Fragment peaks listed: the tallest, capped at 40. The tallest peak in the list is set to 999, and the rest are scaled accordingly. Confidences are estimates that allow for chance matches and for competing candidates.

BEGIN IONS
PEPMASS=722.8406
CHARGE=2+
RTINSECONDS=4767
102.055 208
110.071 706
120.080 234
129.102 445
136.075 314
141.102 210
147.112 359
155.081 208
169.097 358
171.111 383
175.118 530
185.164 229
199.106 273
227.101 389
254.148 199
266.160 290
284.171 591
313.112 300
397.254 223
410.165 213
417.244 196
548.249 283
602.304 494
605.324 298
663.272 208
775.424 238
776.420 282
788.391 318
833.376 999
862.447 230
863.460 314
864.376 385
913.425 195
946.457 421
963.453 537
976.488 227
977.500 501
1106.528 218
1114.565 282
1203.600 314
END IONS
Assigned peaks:
  147.112 y1
  284.171 y2
  397.254 y3
  548.249 y4
  663.272 y5
  833.376 y7
  946.457 y8
  1114.565 y10
  129.102 y1-H2O
  266.160 y2-H2O
  313.112 b3-H2O
  410.165 b4-H2O
  102.055 a1
  110.071 imm(H)
Sequences that fit:
1) ESNPALGIDC[Trioxidation]LHK	90%
Mods: trioxidation on C10
Chemical formula: C59H97N17O23S
Precursor error: +0.2 ppm
Cleavages seen: 8 of 12
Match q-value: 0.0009
From protein: T-complex protein 1 subunit epsilon (Cct5, P80316)
Residues whose order the peaks leave open: E1-N3, P4-A5, G7-I8

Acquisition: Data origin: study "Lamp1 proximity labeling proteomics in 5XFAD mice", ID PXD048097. Sample species: Mus musculus. Experimental condition: treatment: proximity labeling with Lamp1 bait. Proteins were cut into peptides with trypsin. Peptides were fragmented with HCD and the spectra were recorded on Q Exactive.